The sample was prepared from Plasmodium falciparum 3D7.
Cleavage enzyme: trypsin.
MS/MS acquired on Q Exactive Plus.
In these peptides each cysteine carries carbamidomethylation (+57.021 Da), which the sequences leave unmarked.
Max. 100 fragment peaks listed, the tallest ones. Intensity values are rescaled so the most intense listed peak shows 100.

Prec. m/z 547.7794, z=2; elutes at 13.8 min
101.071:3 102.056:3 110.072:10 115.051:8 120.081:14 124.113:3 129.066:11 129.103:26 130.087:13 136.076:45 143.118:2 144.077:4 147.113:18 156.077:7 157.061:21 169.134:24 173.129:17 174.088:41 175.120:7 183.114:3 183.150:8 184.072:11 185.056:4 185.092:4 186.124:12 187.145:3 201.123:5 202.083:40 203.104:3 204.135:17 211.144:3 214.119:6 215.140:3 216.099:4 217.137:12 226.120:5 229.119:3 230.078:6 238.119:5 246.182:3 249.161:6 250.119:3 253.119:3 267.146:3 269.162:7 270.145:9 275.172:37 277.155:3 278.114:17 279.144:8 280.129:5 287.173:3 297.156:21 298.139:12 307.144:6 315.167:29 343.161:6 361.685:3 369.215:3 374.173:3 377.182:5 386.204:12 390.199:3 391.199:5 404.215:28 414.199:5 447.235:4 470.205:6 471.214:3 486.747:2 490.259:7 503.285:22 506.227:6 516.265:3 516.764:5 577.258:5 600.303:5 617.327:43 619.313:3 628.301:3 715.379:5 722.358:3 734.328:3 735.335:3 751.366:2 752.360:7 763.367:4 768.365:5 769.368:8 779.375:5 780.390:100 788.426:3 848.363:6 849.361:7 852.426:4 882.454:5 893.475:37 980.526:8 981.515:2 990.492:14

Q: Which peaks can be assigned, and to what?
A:
101.07	int. AG-CO
102.06	Imm-E
129.07	int. AG
129.10	y1-H2O
130.09	y1-NH3
136.08	Imm-Y
147.11	y1
173.13	int. SL-CO
174.09	a2
183.11	int. SL-H2O
184.07	b2-H2O
185.06	b2-NH3
186.12	y2-H2O
201.12	int. SL
202.08	b2
204.14	y2
214.12	int. NV
229.12	int. VE
249.16	int. LY-CO
250.12	int. YN-CO
275.17	y3
277.16	int. LY
278.11	int. YN
287.17	a3
297.16	b3-H2O
298.14	b3-NH3
315.17	b3
343.16	int. NVE
377.18	int. YNV
386.20	y4-H2O
391.20	int. LYN
404.22	y4
414.20	int. NVEA
503.29	y5
506.23	int. YNVE
600.30	y6-NH3
617.33	y6
763.37	y7-NH3
780.39	y7
893.48	y8

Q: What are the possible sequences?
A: {"NSLYNVEAGK": "firm"}

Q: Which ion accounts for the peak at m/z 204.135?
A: m/z 204.135 represents y2, namely the last 2 residues (GK), charge 1+.

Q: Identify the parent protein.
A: Prohibitin (PF3D7_1014700, Q8IJP8), residues 59 to 68.